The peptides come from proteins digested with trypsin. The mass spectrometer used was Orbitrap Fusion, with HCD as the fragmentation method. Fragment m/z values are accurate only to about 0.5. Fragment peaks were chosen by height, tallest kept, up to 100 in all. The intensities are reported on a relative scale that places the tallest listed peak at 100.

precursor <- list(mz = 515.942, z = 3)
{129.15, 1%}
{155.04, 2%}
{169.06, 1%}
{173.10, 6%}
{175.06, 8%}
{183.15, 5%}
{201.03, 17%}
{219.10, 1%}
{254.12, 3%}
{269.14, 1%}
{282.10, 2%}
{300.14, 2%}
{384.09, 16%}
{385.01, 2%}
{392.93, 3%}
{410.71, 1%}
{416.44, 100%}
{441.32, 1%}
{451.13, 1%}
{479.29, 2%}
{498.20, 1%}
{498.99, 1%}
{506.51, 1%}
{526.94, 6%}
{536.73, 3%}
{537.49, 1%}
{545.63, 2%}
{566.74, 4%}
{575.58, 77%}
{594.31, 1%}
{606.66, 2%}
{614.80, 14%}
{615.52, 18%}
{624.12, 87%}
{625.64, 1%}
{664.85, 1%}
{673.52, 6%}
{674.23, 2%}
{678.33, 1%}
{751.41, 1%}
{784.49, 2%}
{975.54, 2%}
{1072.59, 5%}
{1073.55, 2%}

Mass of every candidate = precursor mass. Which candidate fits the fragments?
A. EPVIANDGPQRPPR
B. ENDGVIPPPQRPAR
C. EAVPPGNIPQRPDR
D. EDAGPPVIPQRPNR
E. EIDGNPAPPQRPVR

Selected: C, EAVPPGNIPQRPDR. Per candidate, the matched b and y ions number 2 for A, 4 for B, 11 for C, 4 for D and 3 for E.

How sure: 99%
Ions assigned: 173.10 (a2), 175.06 (y1), 183.15 (b2-H2O), 201.03 (b2), 384.09 (y10³⁺), 416.44 (y11³⁺), 526.94 (y9²⁺), 575.58 (y10²⁺), 614.80 (y11-H2O²⁺), 624.12 (y11²⁺), 673.52 (y12²⁺)